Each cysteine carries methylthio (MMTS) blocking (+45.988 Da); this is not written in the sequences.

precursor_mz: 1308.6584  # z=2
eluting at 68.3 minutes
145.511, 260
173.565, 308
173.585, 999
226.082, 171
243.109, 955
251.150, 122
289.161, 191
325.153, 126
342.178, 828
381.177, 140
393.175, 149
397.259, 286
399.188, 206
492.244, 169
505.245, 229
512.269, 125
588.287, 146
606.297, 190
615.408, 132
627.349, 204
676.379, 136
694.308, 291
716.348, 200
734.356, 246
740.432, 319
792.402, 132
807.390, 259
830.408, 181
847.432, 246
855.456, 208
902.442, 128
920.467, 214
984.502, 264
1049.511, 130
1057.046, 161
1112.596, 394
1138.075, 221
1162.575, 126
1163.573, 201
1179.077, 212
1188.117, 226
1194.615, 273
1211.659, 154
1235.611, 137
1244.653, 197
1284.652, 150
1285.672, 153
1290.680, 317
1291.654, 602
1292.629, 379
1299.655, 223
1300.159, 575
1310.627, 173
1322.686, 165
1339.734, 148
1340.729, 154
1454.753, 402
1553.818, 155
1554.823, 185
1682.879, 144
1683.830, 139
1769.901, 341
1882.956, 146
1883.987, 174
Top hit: NQVYTQLSEVDQVKEDLTEHIK
Estimated confidence: secure, 99%
Alternative assignments: n/a
Modified residues: none
Bonds covered: 19 of 21
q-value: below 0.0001
From protein: Melanoma inhibitory activity protein 2 (Mia2, Q91ZV0)
Protein positions: 929-950
Measured neutral mass: 2615.302 Da
Residues the ladder does not order: N1-Q2, T18-E19
Ion assignments:
| m/z | ion |
|---|---|
| 397.259 | y3+ |
| 627.349 | y5+ |
| 740.432 | y6+ |
| 855.456 | y7+ |
| 984.502 | y8+ |
| 1112.596 | y9+ |
| 1211.659 | y10+ |
| 1339.734 | y11+ |
| 1454.753 | y12+ |
| 1553.818 | y13+ |
| 1682.879 | y14+ |
| 1769.901 | y15+ |
| 1882.956 | y16+ |
| 1138.075 | y19++ |
| 243.109 | b2+ |
| 342.178 | b3+ |
| 505.245 | b4+ |
| 606.297 | b5+ |
| 734.356 | b6+ |
| 847.432 | b7+ |
| 1162.575 | b10+ |
| 1179.077 | b20++ |
| 1235.611 | b21++ |
| 1322.686 | y11-NH3+ |
| 226.082 | b2-NH3+ |
| 325.153 | b3-NH3+ |
| 588.287 | b5-H2O+ |
| 716.348 | b6-H2O+ |
| 830.408 | b7-NH3+ |
| 1299.655 | precursor-H2O++ |
| 1300.159 | precursor-NH3++ |
| 251.150 | internal HI |
| 393.175 | internal YTQ |
| 492.244 | internal QVYT |
| 1340.729 | y11+ M+1 |
| 1554.823 | y13+ M+1 |

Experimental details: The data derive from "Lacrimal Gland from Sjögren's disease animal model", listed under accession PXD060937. The biological material was derived from Mus musculus. Digestion of the proteins employed trypsin. Precursors were fragmented using HCD; instrument: Orbitrap Fusion ETD.